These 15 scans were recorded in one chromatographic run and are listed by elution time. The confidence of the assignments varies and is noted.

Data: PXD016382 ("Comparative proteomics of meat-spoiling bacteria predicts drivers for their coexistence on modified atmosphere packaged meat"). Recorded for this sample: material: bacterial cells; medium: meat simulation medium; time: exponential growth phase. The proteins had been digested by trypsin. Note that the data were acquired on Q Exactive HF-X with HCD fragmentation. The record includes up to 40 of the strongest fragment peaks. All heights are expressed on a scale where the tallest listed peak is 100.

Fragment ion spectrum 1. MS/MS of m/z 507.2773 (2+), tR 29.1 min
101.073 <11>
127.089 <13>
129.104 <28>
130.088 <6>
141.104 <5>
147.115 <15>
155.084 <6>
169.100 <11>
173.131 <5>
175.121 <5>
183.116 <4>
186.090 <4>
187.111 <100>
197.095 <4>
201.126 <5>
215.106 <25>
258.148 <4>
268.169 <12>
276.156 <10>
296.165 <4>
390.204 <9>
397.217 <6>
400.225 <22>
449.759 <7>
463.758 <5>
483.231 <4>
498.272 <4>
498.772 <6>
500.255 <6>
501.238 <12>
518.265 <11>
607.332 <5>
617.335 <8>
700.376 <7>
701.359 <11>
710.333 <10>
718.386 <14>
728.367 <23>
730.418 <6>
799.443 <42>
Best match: DVVT(-h2o)VQNEK (30%)
Measured neutral mass: 1012.540 Da
Ion assignments: {"101.073": "immonium Q", "129.104": "y1-H2O", "130.088": "y1-NH3", "147.115": "y1", "183.116": "VT(-h2o) internal", "187.111": "a2", "197.095": "b2-H2O", "215.106": "b2", "258.148": "y2-H2O", "276.156": "y2", "296.165": "b3-H2O", "390.204": "y3", "397.217": "b4", "400.225": "y7++", "449.759": "y8++", "498.272": "p-H2O++", "500.255": "y4-H2O", "501.238": "y4-NH3", "518.265": "y4", "617.335": "y5", "700.376": "y6", "799.443": "y7"}

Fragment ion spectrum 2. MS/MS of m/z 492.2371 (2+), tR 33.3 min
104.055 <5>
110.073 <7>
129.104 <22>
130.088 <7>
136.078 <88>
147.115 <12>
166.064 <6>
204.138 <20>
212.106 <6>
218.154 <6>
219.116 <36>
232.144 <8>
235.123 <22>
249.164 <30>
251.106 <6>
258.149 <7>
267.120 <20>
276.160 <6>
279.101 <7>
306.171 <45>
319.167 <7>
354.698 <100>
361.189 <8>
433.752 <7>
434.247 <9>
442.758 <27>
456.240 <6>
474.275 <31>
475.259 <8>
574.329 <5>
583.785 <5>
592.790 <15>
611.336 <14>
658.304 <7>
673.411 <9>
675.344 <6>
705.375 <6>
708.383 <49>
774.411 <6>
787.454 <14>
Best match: YN(deam)MVAADAK (90%)
Mods: deamidation on N2
Theoretical neutral mass: 982.4430 Da
Error: +16.9 ppm
Intensity explained: 24%
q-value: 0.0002
Measured neutral mass: 982.460 Da
Residues the ladder does not order: Y1-N2, A5-D7
Ion assignments: {"104.055": "immonium M", "129.104": "y1-H2O", "130.088": "y1-NH3", "136.078": "immonium Y", "147.115": "y1", "218.154": "y2", "251.106": "a2", "279.101": "b2", "475.259": "y5", "574.329": "y6", "705.375": "y7"}

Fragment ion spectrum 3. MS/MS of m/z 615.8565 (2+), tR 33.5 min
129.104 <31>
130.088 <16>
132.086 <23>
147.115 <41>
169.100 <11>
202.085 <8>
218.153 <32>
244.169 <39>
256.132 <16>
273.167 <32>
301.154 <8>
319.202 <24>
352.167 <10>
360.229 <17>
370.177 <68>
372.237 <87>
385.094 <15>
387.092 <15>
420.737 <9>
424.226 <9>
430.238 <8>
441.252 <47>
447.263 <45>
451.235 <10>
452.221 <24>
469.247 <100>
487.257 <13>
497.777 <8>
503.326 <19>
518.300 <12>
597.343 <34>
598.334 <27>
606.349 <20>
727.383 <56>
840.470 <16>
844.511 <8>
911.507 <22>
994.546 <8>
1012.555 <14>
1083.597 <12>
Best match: RLAEAADLATAK as its M+1 isotope (90%)
Mods: none
Theoretical neutral mass: 1228.6776 Da
Intensity explained: 32%
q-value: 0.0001
Taxon: Brochothrix thermosphacta
Measured neutral mass: 1229.698 Da (M+1 peak)
Residues the ladder does not order: R1-D7
Ion assignments: {"129.104": "y1-H2O", "130.088": "y1-NH3", "147.115": "y1", "218.153": "y2", "319.202": "y3", "420.737": "b8++", "497.777": "b10-H2O++", "503.326": "y5", "606.349": "p-H2O++", "727.383": "b7", "840.470": "b8", "911.507": "b9", "994.546": "b10-H2O", "1012.555": "b10", "1083.597": "b11"}

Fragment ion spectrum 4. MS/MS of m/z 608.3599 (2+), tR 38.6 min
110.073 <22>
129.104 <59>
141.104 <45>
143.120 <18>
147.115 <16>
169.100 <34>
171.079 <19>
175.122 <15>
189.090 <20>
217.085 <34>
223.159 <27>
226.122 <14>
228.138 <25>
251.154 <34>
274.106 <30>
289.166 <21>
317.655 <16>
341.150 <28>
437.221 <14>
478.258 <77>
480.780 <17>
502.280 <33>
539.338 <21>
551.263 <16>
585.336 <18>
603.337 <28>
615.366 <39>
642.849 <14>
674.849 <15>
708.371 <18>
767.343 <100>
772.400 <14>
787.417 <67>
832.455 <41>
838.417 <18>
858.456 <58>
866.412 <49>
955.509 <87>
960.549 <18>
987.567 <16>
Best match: AAIKN(deam)GTELGLK (25%)
Measured neutral mass: 1214.705 Da
Ion assignments: {"147.115": "y1", "480.780": "y9++", "832.455": "y8", "960.549": "y9"}

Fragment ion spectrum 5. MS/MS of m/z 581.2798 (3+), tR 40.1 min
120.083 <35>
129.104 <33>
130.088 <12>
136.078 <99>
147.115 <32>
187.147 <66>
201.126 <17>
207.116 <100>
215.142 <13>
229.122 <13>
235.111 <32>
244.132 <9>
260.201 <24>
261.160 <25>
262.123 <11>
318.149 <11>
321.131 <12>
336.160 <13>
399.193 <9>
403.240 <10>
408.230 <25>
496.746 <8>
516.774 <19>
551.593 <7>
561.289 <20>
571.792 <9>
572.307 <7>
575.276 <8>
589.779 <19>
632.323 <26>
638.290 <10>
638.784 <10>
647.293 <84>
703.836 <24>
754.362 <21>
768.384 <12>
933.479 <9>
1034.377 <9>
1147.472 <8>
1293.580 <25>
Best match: AYTIN(deam)GESHSYEELK (99%)
Mods: deamidation on N5
Theoretical neutral mass: 1740.7843 Da
Error: +19.1 ppm
Intensity explained: 73%
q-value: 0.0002
Taxon: Brochothrix thermosphacta
Measured neutral mass: 1740.818 Da
Residues the ladder does not order: A1-Y2, G6-E7, S8-H9, S10-E13
Ion assignments: {"129.104": "y1-H2O", "130.088": "y1-NH3", "136.078": "immonium Y", "147.115": "y1", "187.147": "TI-CO internal", "201.126": "IN(deam)-CO internal", "207.116": "a2", "215.142": "TI internal", "229.122": "IN(deam) internal", "235.111": "b2", "260.201": "y2", "318.149": "b3-H2O", "336.160": "b3", "496.746": "y8++", "575.276": "p-H2O+++", "589.779": "y10++", "638.290": "y11-H2O++", "638.784": "y11-NH3++", "647.293": "y11++", "703.836": "y12++", "754.362": "y13++", "768.384": "y6", "1293.580": "y11"}

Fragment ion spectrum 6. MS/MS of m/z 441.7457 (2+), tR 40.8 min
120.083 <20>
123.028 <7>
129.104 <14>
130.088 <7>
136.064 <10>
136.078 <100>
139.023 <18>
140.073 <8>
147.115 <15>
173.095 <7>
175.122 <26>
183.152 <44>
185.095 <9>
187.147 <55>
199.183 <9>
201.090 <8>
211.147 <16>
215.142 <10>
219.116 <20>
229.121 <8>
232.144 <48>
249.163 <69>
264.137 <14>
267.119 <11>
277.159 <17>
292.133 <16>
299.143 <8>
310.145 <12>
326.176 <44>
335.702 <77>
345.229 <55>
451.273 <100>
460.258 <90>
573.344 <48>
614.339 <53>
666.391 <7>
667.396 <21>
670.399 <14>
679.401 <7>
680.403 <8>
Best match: (pyro)-ETPLDIGR (70%)
Measured neutral mass: 881.477 Da
Ion assignments: {"175.122": "y1", "185.095": "a2", "232.144": "y2", "292.133": "b3-H2O", "310.145": "b3", "326.176": "PLD internal", "335.702": "y6++", "345.229": "y3", "460.258": "y4", "573.344": "y5", "670.399": "y6"}

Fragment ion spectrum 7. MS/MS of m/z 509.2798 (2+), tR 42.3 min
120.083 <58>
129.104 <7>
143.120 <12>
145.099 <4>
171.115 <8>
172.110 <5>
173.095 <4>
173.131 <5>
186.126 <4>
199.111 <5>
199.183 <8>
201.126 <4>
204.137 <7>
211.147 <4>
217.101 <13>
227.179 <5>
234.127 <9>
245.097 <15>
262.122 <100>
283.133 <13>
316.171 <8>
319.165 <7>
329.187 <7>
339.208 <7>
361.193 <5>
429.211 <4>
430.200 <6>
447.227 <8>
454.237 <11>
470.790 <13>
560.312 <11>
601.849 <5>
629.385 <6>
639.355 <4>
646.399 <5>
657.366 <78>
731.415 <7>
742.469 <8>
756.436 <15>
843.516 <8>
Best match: FNVPLQDGK (99%)
Mods: none
Theoretical neutral mass: 1016.5291 Da
Error: +15.7 ppm
Intensity explained: 72%
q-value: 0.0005
Taxon: Brochothrix thermosphacta
Measured neutral mass: 1016.545 Da
Residues the ladder does not order: F1-N2, G8-K9
Ion assignments: {"120.083": "immonium F", "129.104": "y1-H2O", "186.126": "y2-H2O", "204.137": "y2", "211.147": "PL internal", "234.127": "a2", "245.097": "b2-NH3", "262.122": "b2", "319.165": "y3", "329.187": "y6++", "339.208": "PLQ internal", "361.193": "b3", "429.211": "y4-H2O", "430.200": "y4-NH3", "447.227": "y4", "454.237": "PLQD internal", "560.312": "y5", "639.355": "y6-H2O", "657.366": "y6", "756.436": "y7"}

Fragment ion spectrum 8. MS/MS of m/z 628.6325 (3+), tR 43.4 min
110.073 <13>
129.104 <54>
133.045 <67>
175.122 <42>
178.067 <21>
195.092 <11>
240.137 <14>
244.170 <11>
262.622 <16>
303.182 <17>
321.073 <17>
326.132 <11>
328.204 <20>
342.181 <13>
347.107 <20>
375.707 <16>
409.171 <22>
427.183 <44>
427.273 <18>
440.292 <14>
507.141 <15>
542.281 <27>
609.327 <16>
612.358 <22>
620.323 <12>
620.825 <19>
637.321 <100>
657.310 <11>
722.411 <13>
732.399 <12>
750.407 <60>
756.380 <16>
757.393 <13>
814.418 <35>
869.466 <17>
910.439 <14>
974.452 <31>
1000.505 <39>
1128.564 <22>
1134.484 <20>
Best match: HGMTPIIC(cam)C(cam)GET(-h2o)LEQR (40%) / HGMTPIIC(cam)C(cam)GETLE(-h2o)QR (25%) / HGMTPIIC(cam)C(cam)GE(-h2o)TLEQR (25%)
The fragments leave the site open.
Taxon: Brochothrix thermosphacta
Measured neutral mass: 1882.876 Da
Ion assignments (best match): {"110.073": "immonium H", "133.045": "immonium C(cam)", "175.122": "y1", "195.092": "b2", "262.622": "b5++", "303.182": "y2", "321.073": "C(cam)C(cam) internal", "326.132": "b3", "347.107": "C(cam)GE internal", "375.707": "b7++", "409.171": "b4-H2O", "427.183": "b4", "507.141": "C(cam)C(cam)GE internal", "609.327": "a6", "637.321": "b6", "722.411": "a7", "732.399": "b7-H2O", "750.407": "b7", "757.393": "y6", "814.418": "y7", "910.439": "b8", "974.452": "y8", "1134.484": "y9"}

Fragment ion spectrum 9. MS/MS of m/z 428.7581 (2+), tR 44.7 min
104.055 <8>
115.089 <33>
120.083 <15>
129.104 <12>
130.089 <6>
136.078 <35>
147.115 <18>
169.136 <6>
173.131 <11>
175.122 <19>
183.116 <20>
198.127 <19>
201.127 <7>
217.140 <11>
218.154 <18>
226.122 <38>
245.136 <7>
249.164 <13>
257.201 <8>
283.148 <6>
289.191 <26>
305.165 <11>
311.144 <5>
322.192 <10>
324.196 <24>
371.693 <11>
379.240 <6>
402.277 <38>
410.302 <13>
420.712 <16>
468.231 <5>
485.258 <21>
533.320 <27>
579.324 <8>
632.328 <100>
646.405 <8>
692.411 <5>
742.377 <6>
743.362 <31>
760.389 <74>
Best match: (pyro)-EVLMLAAK (75%)
Measured neutral mass: 855.502 Da
Ion assignments: {"104.055": "immonium M", "129.104": "y1-H2O", "130.089": "y1-NH3", "147.115": "y1", "183.116": "a2", "201.127": "y2-NH3", "218.154": "y2", "289.191": "y3", "324.196": "b3", "402.277": "y4", "533.320": "y5", "646.405": "y6"}

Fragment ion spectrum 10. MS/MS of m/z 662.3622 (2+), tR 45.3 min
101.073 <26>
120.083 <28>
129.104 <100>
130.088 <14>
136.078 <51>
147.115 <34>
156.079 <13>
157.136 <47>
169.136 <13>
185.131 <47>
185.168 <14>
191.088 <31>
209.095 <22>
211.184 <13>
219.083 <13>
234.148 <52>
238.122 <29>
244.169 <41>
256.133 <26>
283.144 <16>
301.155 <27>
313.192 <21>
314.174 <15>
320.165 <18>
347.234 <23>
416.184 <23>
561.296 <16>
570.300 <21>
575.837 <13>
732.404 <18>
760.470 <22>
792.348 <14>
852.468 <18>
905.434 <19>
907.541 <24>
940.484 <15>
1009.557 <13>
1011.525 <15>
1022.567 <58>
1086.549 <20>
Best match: AIQAGEALVEVSH (70%)
Measured neutral mass: 1322.710 Da
Ion assignments: {"101.073": "immonium Q", "156.079": "y1", "157.136": "a2", "185.131": "b2", "313.192": "b3", "561.296": "y11-H2O++", "570.300": "b6", "940.484": "y9", "1011.525": "y10"}

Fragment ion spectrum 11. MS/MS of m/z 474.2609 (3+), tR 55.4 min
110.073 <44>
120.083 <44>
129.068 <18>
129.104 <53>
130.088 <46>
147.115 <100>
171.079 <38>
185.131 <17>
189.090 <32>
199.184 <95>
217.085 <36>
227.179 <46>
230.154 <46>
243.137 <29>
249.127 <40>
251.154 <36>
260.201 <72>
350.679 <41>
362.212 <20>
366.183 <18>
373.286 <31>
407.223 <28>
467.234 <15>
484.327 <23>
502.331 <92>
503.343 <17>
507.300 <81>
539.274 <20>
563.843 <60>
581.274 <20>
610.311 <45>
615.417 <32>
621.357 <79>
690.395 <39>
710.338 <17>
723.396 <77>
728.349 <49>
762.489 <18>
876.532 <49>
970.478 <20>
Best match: ILEEQDLSTLMK as its M+1 isotope (55%)
Measured neutral mass: 1419.761 Da (M+1 peak)
Ion assignments: {"130.088": "y1-NH3", "147.115": "y1", "199.184": "a2", "227.179": "b2", "710.338": "b6-H2O", "728.349": "b6"}

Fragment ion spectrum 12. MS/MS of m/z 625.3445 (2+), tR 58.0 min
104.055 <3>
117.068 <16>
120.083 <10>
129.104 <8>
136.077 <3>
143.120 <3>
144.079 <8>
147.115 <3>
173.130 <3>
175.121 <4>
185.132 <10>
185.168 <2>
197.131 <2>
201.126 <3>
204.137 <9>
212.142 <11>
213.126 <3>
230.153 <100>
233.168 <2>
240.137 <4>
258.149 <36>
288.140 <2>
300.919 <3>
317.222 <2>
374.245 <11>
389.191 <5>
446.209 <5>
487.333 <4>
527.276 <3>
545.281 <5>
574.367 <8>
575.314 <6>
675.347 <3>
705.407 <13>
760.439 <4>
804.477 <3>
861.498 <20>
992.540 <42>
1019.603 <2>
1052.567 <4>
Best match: (cam)-SIMGVMSLGIGK (65%)
Measured neutral mass: 1248.674 Da
Ion assignments: {"104.055": "immonium M", "117.068": "a1", "129.104": "y1-H2O", "147.115": "y1", "173.130": "SL-CO internal", "201.126": "SL internal", "204.137": "y2", "230.153": "a2", "240.137": "b2-H2O", "258.149": "b2", "288.140": "MGV internal", "317.222": "y3", "374.245": "y4", "389.191": "b3", "446.209": "b4", "487.333": "y5", "527.276": "b5-H2O", "545.281": "b5", "574.367": "y6", "705.407": "y7", "804.477": "y8", "861.498": "y9", "992.540": "y10"}

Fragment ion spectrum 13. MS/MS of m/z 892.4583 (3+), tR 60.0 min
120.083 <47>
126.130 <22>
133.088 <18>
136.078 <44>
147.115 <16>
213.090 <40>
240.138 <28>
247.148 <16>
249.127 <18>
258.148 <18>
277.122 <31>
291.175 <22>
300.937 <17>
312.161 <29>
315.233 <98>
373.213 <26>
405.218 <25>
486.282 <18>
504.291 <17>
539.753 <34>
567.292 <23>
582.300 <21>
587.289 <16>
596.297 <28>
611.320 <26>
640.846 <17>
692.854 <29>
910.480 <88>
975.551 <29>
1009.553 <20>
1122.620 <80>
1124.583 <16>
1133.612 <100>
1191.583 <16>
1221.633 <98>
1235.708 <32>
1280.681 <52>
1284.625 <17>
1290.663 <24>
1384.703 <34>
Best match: FPDKYTPNDLVYPDVPFVFGSEK as its M+1 isotope (90%)
Mods: none
Theoretical neutral mass: 2673.3003 Da
Intensity explained: 45%
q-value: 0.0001
Measured neutral mass: 2674.353 Da (M+1 peak)
Residues the ladder does not order: F1-D9, P16-V18, F19-E22
Ion assignments: {"120.083": "immonium F", "136.078": "immonium Y", "147.115": "y1", "258.148": "y2-H2O", "312.161": "PDV internal", "539.753": "b9++", "567.292": "y5", "587.289": "b10-H2O++", "596.297": "b10++", "611.320": "y11++", "692.854": "y12++", "910.480": "y8", "1009.553": "y9", "1124.583": "y10", "1191.583": "b10", "1221.633": "y11", "1290.663": "b11", "1384.703": "y12"}

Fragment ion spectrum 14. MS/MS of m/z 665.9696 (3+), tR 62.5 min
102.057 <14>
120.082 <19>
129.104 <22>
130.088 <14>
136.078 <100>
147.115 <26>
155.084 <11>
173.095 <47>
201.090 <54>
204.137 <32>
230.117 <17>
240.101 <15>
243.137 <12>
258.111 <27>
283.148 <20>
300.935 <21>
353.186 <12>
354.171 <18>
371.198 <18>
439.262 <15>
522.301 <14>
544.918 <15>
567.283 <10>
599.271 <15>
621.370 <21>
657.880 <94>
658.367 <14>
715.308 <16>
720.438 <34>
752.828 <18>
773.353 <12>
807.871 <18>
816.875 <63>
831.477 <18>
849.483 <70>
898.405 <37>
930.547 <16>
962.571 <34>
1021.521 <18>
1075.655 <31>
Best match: AEYPELAQQFVDSFEGK with a calcium ion in place of two protons (+37.947 Da); the site is not settled (40%)
Measured neutral mass: 1994.887 Da
Ion assignments: {"102.057": "immonium E", "120.082": "immonium F", "129.104": "y1-H2O", "130.088": "y1-NH3", "136.078": "immonium Y", "147.115": "y1", "173.095": "a2", "201.090": "b2", "204.137": "y2", "544.918": "y14+++", "567.283": "y5", "599.271": "y15+++", "807.871": "y14-H2O++", "816.875": "y14++", "898.405": "y15++"}

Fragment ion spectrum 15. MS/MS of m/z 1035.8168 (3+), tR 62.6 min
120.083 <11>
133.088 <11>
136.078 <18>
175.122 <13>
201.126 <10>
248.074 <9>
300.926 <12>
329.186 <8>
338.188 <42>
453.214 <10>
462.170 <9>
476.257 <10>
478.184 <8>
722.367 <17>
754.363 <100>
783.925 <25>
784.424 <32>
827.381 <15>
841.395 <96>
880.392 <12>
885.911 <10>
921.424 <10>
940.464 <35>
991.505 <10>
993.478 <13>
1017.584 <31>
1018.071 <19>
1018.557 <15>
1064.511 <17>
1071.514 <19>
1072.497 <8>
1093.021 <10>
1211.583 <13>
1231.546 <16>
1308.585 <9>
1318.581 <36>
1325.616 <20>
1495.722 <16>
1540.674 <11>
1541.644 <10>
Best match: AGSIFGSSVNADDSYSLVSC(cam)M(ox)VSPGFDYR as its M+1 isotope (90%)
Mods: carbamidomethylation on C20 and oxidation on M21
Theoretical neutral mass: 3103.3539 Da
Intensity explained: 51%
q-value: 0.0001
Taxon: Brochothrix thermosphacta
Measured neutral mass: 3104.429 Da (M+1 peak)
Residues the ladder does not order: A1-I4, G6-A11, D12-S14, Y15-M21, P24-F26
Ion assignments: {"120.083": "immonium F", "136.078": "immonium Y", "175.122": "y1", "201.126": "SI internal", "248.074": "SC(cam) internal", "329.186": "b4", "338.188": "y2", "453.214": "y3", "476.257": "b5", "754.363": "y6", "841.395": "y7", "940.464": "y8", "991.505": "b11", "1308.585": "b14", "1540.674": "b16-H2O", "1541.644": "b16-NH3"}